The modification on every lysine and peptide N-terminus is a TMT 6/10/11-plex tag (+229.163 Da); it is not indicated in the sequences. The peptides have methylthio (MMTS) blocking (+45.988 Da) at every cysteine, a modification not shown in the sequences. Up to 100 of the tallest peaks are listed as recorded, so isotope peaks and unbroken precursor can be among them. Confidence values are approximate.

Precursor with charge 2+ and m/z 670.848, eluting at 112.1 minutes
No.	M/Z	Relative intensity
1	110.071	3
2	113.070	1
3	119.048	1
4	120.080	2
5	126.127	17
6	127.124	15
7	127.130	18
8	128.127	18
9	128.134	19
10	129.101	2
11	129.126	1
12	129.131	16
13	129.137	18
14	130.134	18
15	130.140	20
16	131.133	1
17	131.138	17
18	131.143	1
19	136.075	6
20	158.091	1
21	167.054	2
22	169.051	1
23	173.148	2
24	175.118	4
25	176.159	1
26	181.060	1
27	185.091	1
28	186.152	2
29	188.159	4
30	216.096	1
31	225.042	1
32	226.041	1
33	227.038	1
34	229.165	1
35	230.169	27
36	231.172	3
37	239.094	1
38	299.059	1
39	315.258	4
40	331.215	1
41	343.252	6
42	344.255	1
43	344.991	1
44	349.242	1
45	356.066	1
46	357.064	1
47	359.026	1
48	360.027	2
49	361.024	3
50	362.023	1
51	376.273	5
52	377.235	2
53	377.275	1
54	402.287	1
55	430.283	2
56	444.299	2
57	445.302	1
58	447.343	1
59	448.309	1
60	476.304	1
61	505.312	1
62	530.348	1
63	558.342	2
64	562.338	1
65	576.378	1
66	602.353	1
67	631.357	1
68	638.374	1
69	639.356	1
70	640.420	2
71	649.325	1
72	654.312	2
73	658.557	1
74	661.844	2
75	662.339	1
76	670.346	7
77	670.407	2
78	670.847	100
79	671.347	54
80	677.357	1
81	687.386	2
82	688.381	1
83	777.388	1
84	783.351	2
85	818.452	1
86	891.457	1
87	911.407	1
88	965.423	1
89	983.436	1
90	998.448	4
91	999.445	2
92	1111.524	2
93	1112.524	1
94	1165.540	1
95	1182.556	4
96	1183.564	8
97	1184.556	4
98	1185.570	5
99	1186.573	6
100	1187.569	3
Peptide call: LSQECEK (prob. 0.99)
PTMs: only the fixed ones; Molecular formula: C50[13C]8H99N11[15N]2O18S2; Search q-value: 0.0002; Neutral mass: 1339.681 Da
Peaks accounted for: 376.273 y(1), 505.312 y(2), 654.312 y(3), 783.351 y(4), 911.407 y(5), 998.448 y(6), 343.252 b(1), 430.283 b(2), 558.342 b(3), 687.386 b(4), 965.423 b(6), 315.258 a(1), 402.287 a(2), 530.348 a(3), 661.844 precursor-H2O(2+), 670.847 precursor(2+), 230.169 tag ion, 126.127 tag reporter, 127.124 tag reporter, 127.130 tag reporter, 128.127 tag reporter, 128.134 tag reporter, 129.126 tag reporter, 129.131 tag reporter, 129.137 tag reporter, 130.134 tag reporter, 130.140 tag reporter, 131.133 tag reporter, 131.138 tag reporter, 131.143 tag reporter, 231.172 tag ion isotope, 344.255 b(1) isotope, 377.275 y(1) isotope, 662.339 precursor-H2O(2+) isotope, 671.347 precursor(2+) isotope, 999.445 y(6) isotope

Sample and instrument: The study covers Mus musculus and Rattus norvegicus. The study asks how soluble guanylyl cyclase (GC1) alpha subunit transfers nitrosothiols to other proteins (transnitrosation) under oxidative stress, including to oxidized thioredoxin 1 and RhoA. Cysteine S-nitrosation targets were identified by TMT-labelled quantitative proteomics with biotin-switch enrichment of modified peptides. The peptides result from digestion with trypsin. Measured on Q Exactive HF.